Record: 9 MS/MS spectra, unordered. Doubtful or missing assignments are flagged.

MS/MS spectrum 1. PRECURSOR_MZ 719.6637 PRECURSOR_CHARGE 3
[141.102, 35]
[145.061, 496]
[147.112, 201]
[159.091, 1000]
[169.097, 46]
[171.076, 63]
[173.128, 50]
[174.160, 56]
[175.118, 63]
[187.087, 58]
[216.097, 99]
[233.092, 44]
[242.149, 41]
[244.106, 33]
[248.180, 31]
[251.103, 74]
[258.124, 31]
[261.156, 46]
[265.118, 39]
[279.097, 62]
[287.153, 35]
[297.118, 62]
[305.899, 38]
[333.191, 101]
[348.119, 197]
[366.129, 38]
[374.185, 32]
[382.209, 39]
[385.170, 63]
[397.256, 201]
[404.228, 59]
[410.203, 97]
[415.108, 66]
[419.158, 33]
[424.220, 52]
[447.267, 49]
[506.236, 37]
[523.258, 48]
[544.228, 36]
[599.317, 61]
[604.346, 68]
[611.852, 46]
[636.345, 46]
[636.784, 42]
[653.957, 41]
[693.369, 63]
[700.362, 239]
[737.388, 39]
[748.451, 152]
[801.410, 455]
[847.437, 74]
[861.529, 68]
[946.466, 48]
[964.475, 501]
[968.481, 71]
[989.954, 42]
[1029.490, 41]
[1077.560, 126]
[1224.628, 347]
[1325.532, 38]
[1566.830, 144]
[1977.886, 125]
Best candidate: SGAWDDDSVFLYTTSN[Deamidated]HIK
How sure: firm
Labelled peaks:
[141.102, 35] = ?
[145.061, 496] = b2
[147.112, 201] = y1
[159.091, 1000] = W immonium
[169.097, 46] = ?
[171.076, 63] = ?
[173.128, 50] = ?
[174.160, 56] = ?
[175.118, 63] = ?
[187.087, 58] = ?
[216.097, 99] = b3
[233.092, 44] = ?
[242.149, 41] = ?
[244.106, 33] = ?
[248.180, 31] = ?
[251.103, 74] = ?
[258.124, 31] = AW internal
[261.156, 46] = ?
[265.118, 39] = YT internal
[279.097, 62] = ?
[287.153, 35] = ?
[297.118, 62] = ?
[305.899, 38] = ?
[333.191, 101] = ?
[348.119, 197] = ?
[366.129, 38] = ?
[374.185, 32] = ?
[382.209, 39] = ?
[385.170, 63] = ?
[397.256, 201] = y3
[404.228, 59] = ?
[410.203, 97] = ?
[415.108, 66] = ?
[419.158, 33] = ?
[424.220, 52] = FLY internal
[447.267, 49] = ?
[506.236, 37] = ?
[523.258, 48] = ?
[544.228, 36] = ?
[599.317, 61] = y5
[604.346, 68] = ?
[611.852, 46] = ?
[636.345, 46] = ?
[636.784, 42] = ?
[653.957, 41] = ?
[693.369, 63] = ?
[700.362, 239] = y6
[737.388, 39] = ?
[748.451, 152] = ?
[801.410, 455] = y7
[847.437, 74] = ?
[861.529, 68] = ?
[946.466, 48] = y8-H2O
[964.475, 501] = y8
[968.481, 71] = ?
[989.954, 42] = ?
[1029.490, 41] = ?
[1077.560, 126] = y9
[1224.628, 347] = y10
[1325.532, 38] = ?
[1566.830, 144] = ?
[1977.886, 125] = ?

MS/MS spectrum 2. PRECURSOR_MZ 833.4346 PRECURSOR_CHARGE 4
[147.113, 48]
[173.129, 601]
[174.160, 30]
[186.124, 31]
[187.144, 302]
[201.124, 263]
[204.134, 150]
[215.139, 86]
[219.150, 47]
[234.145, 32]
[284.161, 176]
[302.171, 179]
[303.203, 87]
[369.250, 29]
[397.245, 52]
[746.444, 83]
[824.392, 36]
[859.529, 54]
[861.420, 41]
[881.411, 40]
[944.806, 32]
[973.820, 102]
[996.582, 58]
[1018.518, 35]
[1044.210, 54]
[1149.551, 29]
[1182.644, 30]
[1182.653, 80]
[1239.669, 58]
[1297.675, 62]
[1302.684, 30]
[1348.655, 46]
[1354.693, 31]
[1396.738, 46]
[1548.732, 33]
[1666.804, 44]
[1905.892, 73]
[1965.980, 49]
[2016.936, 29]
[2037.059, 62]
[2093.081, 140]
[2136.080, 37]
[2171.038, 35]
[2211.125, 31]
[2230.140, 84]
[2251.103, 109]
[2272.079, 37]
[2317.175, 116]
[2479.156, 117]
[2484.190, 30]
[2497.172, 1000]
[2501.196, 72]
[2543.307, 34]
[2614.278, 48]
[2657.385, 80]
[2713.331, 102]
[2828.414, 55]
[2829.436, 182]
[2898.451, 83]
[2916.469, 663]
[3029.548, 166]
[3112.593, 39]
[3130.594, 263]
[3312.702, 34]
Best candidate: TVTISGDLNLSH[Carbamidomethyl]PVNSIEVDGEHITTQIVGK
How sure: speculative
Next best: TVTISGDLNLSHPVNSIE[Carbamidomethyl]VDGEHITTQIVGK - speculative; TVTISGDLNLSHPVNSIEVDGE[Carbamidomethyl]HITTQIVGK - speculative
Labelled peaks for the first candidate:
[147.113, 48] = y1
[173.129, 601] = a2
[174.160, 30] = ?
[186.124, 31] = y2-H2O
[187.144, 302] = TI-CO internal
[201.124, 263] = b2
[204.134, 150] = y2
[215.139, 86] = TI internal
[219.150, 47] = ?
[234.145, 32] = ?
[284.161, 176] = b3-H2O
[302.171, 179] = b3
[303.203, 87] = y3
[369.250, 29] = ?
[397.245, 52] = b4-H2O
[746.444, 83] = y7
[824.392, 36] = ?
[859.529, 54] = y8
[861.420, 41] = ?
[881.411, 40] = ?
[944.806, 32] = ?
[973.820, 102] = ?
[996.582, 58] = y9
[1018.518, 35] = ?
[1044.210, 54] = y29³⁺
[1149.551, 29] = ?
[1182.644, 30] = y11
[1182.653, 80] = ?
[1239.669, 58] = ?
[1297.675, 62] = y12
[1302.684, 30] = ?
[1348.655, 46] = ?
[1354.693, 31] = ?
[1396.738, 46] = y13
[1548.732, 33] = ?
[1666.804, 44] = ?
[1905.892, 73] = ?
[1965.980, 49] = ?
[2016.936, 29] = ?
[2037.059, 62] = ?
[2093.081, 140] = ?
[2136.080, 37] = ?
[2171.038, 35] = ?
[2211.125, 31] = ?
[2230.140, 84] = y20
[2251.103, 109] = ?
[2272.079, 37] = ?
[2317.175, 116] = y21
[2479.156, 117] = ?
[2484.190, 30] = ?
[2497.172, 1000] = ?
[2501.196, 72] = ?
[2543.307, 34] = ?
[2614.278, 48] = ?
[2657.385, 80] = y24
[2713.331, 102] = ?
[2828.414, 55] = ?
[2829.436, 182] = y26
[2898.451, 83] = ?
[2916.469, 663] = y27
[3029.548, 166] = y28
[3112.593, 39] = y29-H2O
[3130.594, 263] = y29
[3312.702, 34] = ?

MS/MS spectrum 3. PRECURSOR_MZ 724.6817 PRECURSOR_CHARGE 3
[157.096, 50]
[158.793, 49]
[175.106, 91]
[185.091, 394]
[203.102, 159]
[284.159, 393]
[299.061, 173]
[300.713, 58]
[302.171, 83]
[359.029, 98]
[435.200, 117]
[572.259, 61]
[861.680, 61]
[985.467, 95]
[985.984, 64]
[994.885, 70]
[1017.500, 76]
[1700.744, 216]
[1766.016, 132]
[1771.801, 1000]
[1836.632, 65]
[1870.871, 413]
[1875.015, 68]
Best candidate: TTVVAAEGMH[Carbamidomethyl]TGQFIHC[Carbamidomethyl]GAK
How sure: speculative
Next best: TTVVAAE[Carbamidomethyl]GMHTGQFIHC[Carbamidomethyl]GAK - speculative
Labelled peaks for the first candidate:
[157.096, 50] = ?
[158.793, 49] = ?
[175.106, 91] = a2
[185.091, 394] = b2-H2O
[203.102, 159] = b2
[284.159, 393] = b3-H2O
[299.061, 173] = ?
[300.713, 58] = ?
[302.171, 83] = b3
[359.029, 98] = ?
[435.200, 117] = y4
[572.259, 61] = y5
[861.680, 61] = ?
[985.467, 95] = y18²⁺
[985.984, 64] = ?
[994.885, 70] = ?
[1017.500, 76] = y9
[1700.744, 216] = y15
[1766.016, 132] = ?
[1771.801, 1000] = y16
[1836.632, 65] = ?
[1870.871, 413] = y17
[1875.015, 68] = ?

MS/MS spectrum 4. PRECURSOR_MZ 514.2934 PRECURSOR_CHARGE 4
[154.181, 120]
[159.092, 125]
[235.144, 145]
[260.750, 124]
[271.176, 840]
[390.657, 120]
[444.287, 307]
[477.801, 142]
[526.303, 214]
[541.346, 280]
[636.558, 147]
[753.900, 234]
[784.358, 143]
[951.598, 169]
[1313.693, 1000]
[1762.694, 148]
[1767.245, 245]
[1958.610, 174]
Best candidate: no confident match

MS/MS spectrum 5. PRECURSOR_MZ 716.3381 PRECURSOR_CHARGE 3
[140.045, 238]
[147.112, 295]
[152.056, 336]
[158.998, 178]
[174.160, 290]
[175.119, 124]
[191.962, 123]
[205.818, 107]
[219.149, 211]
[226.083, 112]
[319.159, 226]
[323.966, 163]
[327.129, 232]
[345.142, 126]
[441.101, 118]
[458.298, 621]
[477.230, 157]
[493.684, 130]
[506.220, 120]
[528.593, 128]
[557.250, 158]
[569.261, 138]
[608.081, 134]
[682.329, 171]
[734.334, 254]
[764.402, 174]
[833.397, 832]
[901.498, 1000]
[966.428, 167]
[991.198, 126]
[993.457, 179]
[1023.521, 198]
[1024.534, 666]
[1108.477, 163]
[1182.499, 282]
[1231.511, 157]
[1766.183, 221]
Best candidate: AHPSELDTDFSIVEQSADGK picked at isotope +1
How sure: good
Labelled peaks:
[140.045, 238] = ?
[147.112, 295] = y1
[152.056, 336] = ?
[158.998, 178] = ?
[174.160, 290] = ?
[175.119, 124] = ?
[191.962, 123] = ?
[205.818, 107] = ?
[219.149, 211] = ?
[226.083, 112] = ?
[319.159, 226] = y3
[323.966, 163] = ?
[327.129, 232] = EQS-H2O internal
[345.142, 126] = EQS internal
[441.101, 118] = ?
[458.298, 621] = ?
[477.230, 157] = y5
[493.684, 130] = ?
[506.220, 120] = ?
[528.593, 128] = ?
[557.250, 158] = b10²⁺
[569.261, 138] = ?
[608.081, 134] = ?
[682.329, 171] = ?
[734.334, 254] = y7
[764.402, 174] = ?
[833.397, 832] = y8
[901.498, 1000] = ?
[966.428, 167] = b9
[991.198, 126] = ?
[993.457, 179] = ?
[1023.521, 198] = ?
[1024.534, 666] = ?
[1108.477, 163] = ?
[1182.499, 282] = b11-H2O
[1231.511, 157] = ?
[1766.183, 221] = ?

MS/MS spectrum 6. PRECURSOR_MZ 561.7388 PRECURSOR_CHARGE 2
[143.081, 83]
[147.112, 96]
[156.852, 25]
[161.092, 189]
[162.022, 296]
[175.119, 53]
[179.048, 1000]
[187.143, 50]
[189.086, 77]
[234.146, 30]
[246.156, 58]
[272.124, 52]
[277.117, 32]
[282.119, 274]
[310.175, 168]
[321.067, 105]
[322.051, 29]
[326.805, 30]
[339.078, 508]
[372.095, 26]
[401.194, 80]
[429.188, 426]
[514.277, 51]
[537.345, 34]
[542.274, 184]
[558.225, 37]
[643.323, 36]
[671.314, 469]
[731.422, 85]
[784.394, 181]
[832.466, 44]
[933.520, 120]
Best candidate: GSHFIELC[Carbamidomethyl]C[Carbamidomethyl]
How sure: firm
Labelled peaks:
[143.081, 83] = ?
[147.112, 96] = ?
[156.852, 25] = ?
[161.092, 189] = ?
[162.022, 296] = ?
[175.119, 53] = ?
[179.048, 1000] = y1
[187.143, 50] = ?
[189.086, 77] = ?
[234.146, 30] = ?
[246.156, 58] = ?
[272.124, 52] = ?
[277.117, 32] = ?
[282.119, 274] = b3
[310.175, 168] = ?
[321.067, 105] = y2-H2O
[322.051, 29] = ?
[326.805, 30] = ?
[339.078, 508] = y2
[372.095, 26] = ?
[401.194, 80] = a4
[429.188, 426] = b4
[514.277, 51] = a5
[537.345, 34] = ?
[542.274, 184] = b5
[558.225, 37] = ?
[643.323, 36] = a6
[671.314, 469] = b6
[731.422, 85] = ?
[784.394, 181] = b7
[832.466, 44] = ?
[933.520, 120] = ?

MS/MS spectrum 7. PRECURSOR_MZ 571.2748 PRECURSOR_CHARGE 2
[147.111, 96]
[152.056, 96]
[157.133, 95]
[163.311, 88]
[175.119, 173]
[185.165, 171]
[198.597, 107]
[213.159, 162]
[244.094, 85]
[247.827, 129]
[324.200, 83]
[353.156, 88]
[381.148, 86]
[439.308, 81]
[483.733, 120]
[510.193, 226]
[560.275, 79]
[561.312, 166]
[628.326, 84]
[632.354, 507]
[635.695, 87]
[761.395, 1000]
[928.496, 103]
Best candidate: [Formyl]-NTHEAAMALR
How sure: fair
Next best: NT[Formyl]HEAAMALR - speculative
Labelled peaks for the first candidate:
[147.111, 96] = ?
[152.056, 96] = ?
[157.133, 95] = ?
[163.311, 88] = ?
[175.119, 173] = y1
[185.165, 171] = ?
[198.597, 107] = ?
[213.159, 162] = ?
[244.094, 85] = b2
[247.827, 129] = ?
[324.200, 83] = ?
[353.156, 88] = a3
[381.148, 86] = b3
[439.308, 81] = ?
[483.733, 120] = ?
[510.193, 226] = b4
[560.275, 79] = ?
[561.312, 166] = y5
[628.326, 84] = ?
[632.354, 507] = y6
[635.695, 87] = ?
[761.395, 1000] = y7
[928.496, 103] = ?

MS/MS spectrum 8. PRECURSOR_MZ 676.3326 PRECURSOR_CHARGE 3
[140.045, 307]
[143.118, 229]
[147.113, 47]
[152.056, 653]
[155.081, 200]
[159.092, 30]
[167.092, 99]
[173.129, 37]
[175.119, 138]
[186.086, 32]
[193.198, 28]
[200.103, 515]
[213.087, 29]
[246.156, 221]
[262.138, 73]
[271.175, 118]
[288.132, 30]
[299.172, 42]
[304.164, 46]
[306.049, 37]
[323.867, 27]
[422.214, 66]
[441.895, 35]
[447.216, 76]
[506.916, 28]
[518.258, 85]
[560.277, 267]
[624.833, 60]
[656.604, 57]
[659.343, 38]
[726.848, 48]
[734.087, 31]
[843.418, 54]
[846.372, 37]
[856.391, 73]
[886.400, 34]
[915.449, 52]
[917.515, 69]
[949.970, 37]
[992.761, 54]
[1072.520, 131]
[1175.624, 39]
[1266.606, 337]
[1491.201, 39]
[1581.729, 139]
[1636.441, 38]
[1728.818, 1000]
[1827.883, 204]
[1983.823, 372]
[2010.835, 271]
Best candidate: GAAVFESVH[Carbamidomethyl]GTAPDIAGQDK
How sure: fair
Labelled peaks:
[140.045, 307] = ?
[143.118, 229] = ?
[147.113, 47] = y1
[152.056, 653] = ?
[155.081, 200] = ?
[159.092, 30] = ?
[167.092, 99] = ?
[173.129, 37] = ?
[175.119, 138] = ?
[186.086, 32] = GQ internal
[193.198, 28] = ?
[200.103, 515] = b3
[213.087, 29] = PD internal
[246.156, 221] = ?
[262.138, 73] = y2
[271.175, 118] = a4
[288.132, 30] = ?
[299.172, 42] = b4
[304.164, 46] = ?
[306.049, 37] = ?
[323.867, 27] = ?
[422.214, 66] = y8²⁺
[441.895, 35] = ?
[447.216, 76] = y4
[506.916, 28] = ?
[518.258, 85] = y5
[560.277, 267] = ?
[624.833, 60] = ?
[656.604, 57] = ?
[659.343, 38] = ?
[726.848, 48] = y14²⁺
[734.087, 31] = ?
[843.418, 54] = y8
[846.372, 37] = ?
[856.391, 73] = y16-NH3²⁺
[886.400, 34] = ?
[915.449, 52] = ?
[917.515, 69] = ?
[949.970, 37] = y18²⁺
[992.761, 54] = ?
[1072.520, 131] = y11
[1175.624, 39] = ?
[1266.606, 337] = y12
[1491.201, 39] = ?
[1581.729, 139] = y15
[1636.441, 38] = ?
[1728.818, 1000] = y16
[1827.883, 204] = y17
[1983.823, 372] = ?
[2010.835, 271] = ?

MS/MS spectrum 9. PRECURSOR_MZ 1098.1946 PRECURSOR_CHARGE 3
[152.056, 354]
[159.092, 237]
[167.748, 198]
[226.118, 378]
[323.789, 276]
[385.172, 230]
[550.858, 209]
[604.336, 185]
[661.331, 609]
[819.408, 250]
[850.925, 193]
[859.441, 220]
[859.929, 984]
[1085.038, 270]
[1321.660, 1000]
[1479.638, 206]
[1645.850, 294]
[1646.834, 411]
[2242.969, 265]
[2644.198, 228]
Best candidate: VITEYQENPFFYDPQVPEYISASVYHR picked at isotope +1
How sure: tentative
Labelled peaks:
[152.056, 354] = ?
[159.092, 237] = ?
[167.748, 198] = ?
[226.118, 378] = ?
[323.789, 276] = ?
[385.172, 230] = ?
[550.858, 209] = ?
[604.336, 185] = ?
[661.331, 609] = y5
[819.408, 250] = y7
[850.925, 193] = ?
[859.441, 220] = ?
[859.929, 984] = ?
[1085.038, 270] = ?
[1321.660, 1000] = y11
[1479.638, 206] = ?
[1645.850, 294] = y14
[1646.834, 411] = ?
[2242.969, 265] = ?
[2644.198, 228] = ?

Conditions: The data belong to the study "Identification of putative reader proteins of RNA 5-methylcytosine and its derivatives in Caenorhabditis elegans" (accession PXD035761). Organism of origin: Caenorhabditis elegans. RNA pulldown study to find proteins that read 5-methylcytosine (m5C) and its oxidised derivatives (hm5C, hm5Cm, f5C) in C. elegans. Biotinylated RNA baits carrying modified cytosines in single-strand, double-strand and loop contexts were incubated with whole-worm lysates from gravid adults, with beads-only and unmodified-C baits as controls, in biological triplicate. Protein digestion was performed with trypsin. The data come from Q Exactive. The software merged each recognised isotope cluster into one peak at charge 1.